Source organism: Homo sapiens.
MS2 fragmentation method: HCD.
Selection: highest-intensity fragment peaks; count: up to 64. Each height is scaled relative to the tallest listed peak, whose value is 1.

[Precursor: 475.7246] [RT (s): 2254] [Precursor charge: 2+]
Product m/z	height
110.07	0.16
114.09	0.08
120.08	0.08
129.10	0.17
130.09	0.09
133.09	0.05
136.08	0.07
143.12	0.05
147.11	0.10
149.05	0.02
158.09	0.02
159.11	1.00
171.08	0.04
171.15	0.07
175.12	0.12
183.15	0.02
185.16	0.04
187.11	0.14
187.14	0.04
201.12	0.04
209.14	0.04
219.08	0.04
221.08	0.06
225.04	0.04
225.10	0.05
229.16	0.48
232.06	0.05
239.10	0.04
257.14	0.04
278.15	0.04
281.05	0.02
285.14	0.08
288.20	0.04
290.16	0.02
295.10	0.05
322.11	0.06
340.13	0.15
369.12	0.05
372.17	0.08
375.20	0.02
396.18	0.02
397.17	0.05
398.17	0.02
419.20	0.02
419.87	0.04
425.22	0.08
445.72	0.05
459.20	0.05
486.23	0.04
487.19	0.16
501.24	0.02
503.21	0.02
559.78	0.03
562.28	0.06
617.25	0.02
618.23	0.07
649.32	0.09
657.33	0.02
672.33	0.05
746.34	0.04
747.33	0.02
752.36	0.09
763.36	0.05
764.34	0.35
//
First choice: SVN[+0.9840]SHFMK
Probability: 99%
Formula: C41H63N11O13S | Calculated mass: 949.4328 Da | Cleavages seen: 6 of 7 | Protein's organism: Homo sapiens | Neutral mass: 949.435 Da | Residues the ladder does not order: S1-V2
Peak identities:
  110.07 Imm-H
  120.08 Imm-F
  129.10 y1-H2O
  130.09 y1-NH3
  147.11 y1
  159.11 a2
  187.11 b2
  225.10 SH internal
  257.14 HF-CO internal
  278.15 y2
  285.14 HF internal
  322.11 N[+0.9840]SH-H2O internal
  340.13 N[+0.9840]SH internal
  372.17 SHF internal
  425.22 y3
  487.19 N[+0.9840]SHF internal
  503.21 SHFM internal
  562.28 y4
  649.32 y5
  746.34 y6-H2O
  764.34 y6